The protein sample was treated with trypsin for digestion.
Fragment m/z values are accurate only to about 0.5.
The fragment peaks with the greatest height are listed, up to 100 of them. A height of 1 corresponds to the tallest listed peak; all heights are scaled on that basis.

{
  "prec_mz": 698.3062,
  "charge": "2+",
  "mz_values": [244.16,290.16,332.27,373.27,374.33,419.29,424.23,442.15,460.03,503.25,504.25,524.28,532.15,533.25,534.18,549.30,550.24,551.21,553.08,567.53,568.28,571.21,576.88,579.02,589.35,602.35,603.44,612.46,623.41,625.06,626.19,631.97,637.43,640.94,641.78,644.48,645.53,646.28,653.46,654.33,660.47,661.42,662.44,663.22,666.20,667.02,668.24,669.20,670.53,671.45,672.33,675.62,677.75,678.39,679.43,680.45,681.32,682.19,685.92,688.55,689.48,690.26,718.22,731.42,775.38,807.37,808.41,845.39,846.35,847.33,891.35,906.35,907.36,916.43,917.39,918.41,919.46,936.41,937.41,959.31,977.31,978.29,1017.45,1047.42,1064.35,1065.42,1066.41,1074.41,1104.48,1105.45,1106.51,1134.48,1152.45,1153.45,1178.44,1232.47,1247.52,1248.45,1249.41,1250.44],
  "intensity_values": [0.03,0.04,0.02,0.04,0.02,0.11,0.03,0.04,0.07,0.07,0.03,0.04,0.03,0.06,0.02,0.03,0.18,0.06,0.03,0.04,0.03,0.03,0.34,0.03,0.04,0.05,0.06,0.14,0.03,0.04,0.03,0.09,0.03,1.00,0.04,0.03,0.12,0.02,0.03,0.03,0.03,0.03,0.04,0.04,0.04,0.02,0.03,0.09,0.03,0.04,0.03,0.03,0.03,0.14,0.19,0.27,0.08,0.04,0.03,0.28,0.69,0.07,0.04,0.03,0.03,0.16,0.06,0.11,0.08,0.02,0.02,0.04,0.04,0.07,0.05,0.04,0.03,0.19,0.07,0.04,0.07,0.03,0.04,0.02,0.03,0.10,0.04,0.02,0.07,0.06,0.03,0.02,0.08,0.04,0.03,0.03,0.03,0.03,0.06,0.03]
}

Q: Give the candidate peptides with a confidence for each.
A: DGASEEEKMSNAK, 99%

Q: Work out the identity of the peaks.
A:
332.27 y3
419.29 y4
550.24 y5
678.39 y6
807.37 y7
936.41 y8
1065.42 y9
1152.45 y10
576.88 y10^2
612.46 y11^2
640.94 y12^2
244.16 b3
718.22 b7
846.35 b8
977.31 b9
1064.35 b10
1178.44 b11
1249.41 b12
1134.48 y10-H2O
631.97 y12-H2O^2
442.15 b5-H2O
571.21 b6-H2O
959.31 b9-H2O
1232.47 b12-NH3
689.48 p-H2O^2
551.21 y5 iso1
808.41 y7 iso1
847.33 b8 iso1
937.41 y8 iso1
978.29 b9 iso1
1066.41 y9 iso1
1153.45 y10 iso1
1250.44 b12 iso1

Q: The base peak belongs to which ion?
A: Peak at m/z 640.94, assigned y12^2: the last 12 residues (GASEEEKMSNAK), charge 2+.

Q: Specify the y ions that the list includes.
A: y3, y4, y5, y6, y7, y8, y9, y10, y11 and y12.